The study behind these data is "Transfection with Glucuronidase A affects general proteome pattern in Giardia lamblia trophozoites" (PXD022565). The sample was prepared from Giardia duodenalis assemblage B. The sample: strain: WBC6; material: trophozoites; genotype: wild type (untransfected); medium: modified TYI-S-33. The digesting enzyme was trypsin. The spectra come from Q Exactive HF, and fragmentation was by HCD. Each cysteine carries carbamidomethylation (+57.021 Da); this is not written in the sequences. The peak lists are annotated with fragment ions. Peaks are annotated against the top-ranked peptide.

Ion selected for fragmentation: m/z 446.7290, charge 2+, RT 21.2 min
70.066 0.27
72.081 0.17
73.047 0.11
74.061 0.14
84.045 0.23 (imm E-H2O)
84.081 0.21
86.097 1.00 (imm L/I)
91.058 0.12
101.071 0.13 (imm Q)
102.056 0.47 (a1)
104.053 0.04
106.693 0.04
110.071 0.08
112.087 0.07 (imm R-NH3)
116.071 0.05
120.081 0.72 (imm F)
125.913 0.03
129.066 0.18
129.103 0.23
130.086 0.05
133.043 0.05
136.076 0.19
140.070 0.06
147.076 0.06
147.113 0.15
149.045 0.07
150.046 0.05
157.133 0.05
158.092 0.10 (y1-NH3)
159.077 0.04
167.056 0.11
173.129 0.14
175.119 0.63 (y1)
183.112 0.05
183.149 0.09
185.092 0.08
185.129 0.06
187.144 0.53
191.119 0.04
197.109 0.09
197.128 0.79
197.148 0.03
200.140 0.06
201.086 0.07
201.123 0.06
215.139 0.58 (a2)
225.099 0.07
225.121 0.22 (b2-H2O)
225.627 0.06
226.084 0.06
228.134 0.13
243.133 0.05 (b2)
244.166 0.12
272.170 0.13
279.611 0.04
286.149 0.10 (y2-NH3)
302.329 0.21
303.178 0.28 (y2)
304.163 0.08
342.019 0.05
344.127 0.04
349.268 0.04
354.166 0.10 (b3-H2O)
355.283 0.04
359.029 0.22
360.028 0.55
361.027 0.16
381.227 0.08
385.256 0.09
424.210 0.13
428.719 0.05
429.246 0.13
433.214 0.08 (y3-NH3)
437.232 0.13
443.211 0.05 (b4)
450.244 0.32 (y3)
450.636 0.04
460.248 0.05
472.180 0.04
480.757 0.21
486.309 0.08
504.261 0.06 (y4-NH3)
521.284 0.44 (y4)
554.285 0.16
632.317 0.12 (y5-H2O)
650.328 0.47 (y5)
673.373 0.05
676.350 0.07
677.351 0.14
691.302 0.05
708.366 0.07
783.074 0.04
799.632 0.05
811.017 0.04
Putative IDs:
1) EIEAFQR: 0.99
Theoretical neutral mass: 891.4450 Da | Explained intensity: 43% | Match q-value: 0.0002 | Protein: Vacuolar ATP synthase subunit G (QR46_3603, A0A132NQY8) | Neutral mass: 891.443 Da